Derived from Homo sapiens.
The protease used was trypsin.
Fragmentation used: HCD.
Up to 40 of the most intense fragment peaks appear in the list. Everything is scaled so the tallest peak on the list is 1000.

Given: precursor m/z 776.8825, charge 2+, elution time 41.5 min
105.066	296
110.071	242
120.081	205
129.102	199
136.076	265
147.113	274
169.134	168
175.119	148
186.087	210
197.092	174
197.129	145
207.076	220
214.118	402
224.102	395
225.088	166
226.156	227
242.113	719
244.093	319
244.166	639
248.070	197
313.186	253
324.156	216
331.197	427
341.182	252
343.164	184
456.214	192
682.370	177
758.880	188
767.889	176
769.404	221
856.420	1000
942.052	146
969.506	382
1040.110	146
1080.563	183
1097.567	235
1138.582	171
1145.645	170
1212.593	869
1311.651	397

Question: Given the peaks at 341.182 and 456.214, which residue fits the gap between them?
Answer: The gap amounts to 115.032; the matching residue is aspartate (D) at residue mass 115.027.

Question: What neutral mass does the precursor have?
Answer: The m/z less the proton mass (1.00728), all multiplied by 2, is 1551.750 Da.

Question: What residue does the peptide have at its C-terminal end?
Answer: Lysine [K].

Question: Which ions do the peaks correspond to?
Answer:
- 120.08: immonium F
- 129.10: y1-18
- 147.11: y1
- 214.12: a2
- 224.10: b2-18
- 225.09: b2-17
- 226.16: y2-18
- 242.11: b2
- 244.09: internal DQ
- 244.17: y2
- 313.19: a3
- 324.16: b3-17
- 331.20: y3
- 341.18: b3
- 343.16: internal VDQ
- 456.21: b4
- 767.89: prec-18(2+)
- 856.42: y8
- 969.51: y9
- 1097.57: y10
- 1212.59: y11
- 1311.65: y12

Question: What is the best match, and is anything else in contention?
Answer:
* (ac)-QAVDQISSGFFSPK: 99%

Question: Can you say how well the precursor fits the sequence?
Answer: We calculate m/z 776.8857, so the error is -4.2 ppm.

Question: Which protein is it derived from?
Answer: Glycogen phosphorylase, brain form (PYGB, P11216), residues 741 to 754.

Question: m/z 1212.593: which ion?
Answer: m/z 1212.593 corresponds to y11, i.e. the last 11 residues (DQISSGFFSPK), charge 1+.